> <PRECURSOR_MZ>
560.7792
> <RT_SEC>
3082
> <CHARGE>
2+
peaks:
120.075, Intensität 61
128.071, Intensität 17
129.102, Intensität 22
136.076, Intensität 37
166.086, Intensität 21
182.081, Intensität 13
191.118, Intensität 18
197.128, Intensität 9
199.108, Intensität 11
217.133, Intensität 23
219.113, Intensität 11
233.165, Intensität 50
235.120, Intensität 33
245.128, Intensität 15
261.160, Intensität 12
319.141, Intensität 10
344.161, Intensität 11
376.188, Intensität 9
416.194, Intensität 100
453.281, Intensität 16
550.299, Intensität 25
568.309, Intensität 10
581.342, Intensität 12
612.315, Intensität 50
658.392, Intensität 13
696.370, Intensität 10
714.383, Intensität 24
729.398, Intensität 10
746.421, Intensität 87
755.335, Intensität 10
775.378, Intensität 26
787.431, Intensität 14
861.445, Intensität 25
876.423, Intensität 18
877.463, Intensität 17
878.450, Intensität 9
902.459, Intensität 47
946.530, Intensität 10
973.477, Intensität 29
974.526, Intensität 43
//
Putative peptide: FPTYPVPHY - 99%
Chemical formula: C57H73N11O13
Calculated monoisotopic mass: 1119.5389 Da
Precursor mass error: +4.4 ppm
Matched intensity: 32%
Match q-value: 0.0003
Order taken from the database: P5-V6
Interpreted peaks:
ion	m/z
imm. Y	136.08
y1	182.08
a2	217.13
b2	245.13
y2	319.14
y3	416.19
y5	612.32
y6	775.38
y7	876.42
y8	973.48
Likely interfering peptide: IFDPVKQQF, charge 2, m/z 561.31; its peaks: y1 166.09, b2 261.16, b3 376.19, y4 550.30, y6 746.42, y7 861.45

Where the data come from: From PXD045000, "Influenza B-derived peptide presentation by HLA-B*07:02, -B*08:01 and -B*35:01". The analysed material came from Homo sapiens. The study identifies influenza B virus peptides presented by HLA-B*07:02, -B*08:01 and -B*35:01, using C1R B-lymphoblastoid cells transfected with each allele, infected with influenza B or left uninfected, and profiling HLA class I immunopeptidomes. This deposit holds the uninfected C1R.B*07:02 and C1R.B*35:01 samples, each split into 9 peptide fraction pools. No protease was added before measurement. Data were collected on Q Exactive.